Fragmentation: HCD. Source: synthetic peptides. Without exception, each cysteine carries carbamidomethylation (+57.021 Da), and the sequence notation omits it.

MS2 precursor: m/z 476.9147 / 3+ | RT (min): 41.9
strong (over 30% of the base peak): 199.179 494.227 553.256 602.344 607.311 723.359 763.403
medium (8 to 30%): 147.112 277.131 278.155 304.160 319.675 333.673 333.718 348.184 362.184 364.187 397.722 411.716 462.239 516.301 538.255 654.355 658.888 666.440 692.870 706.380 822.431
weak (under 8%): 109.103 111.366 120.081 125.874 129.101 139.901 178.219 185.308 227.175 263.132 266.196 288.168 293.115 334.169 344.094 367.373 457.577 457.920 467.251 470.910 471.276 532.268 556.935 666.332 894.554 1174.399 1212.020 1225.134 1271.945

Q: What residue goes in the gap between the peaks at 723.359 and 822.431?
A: Peak-to-peak difference 99.072; matches valine (V), residue mass 99.068.

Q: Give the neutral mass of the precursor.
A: Multiplying (m/z − 1.00728) by 3 gives a neutral mass of 1427.722 Da.

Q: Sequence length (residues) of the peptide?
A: It has 13 residues.

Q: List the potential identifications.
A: AHIACLGVLSEMK
ID confidence: 0.98

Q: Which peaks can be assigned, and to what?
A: 607.31 (y5), 723.36 (b7), 494.23 (y4), 553.26 (b5), 763.40 (y7), 822.43 (b8), 362.18 (b7^2), 706.38 (y6), 304.16 (y5^2), 333.67 (b6^2), 277.13 (b5^2), 411.72 (b8^2), 278.16 (y2), 147.11 (y1), 470.91 (p-H2O^3), 666.33 (b6), 129.10 (y1-H2O)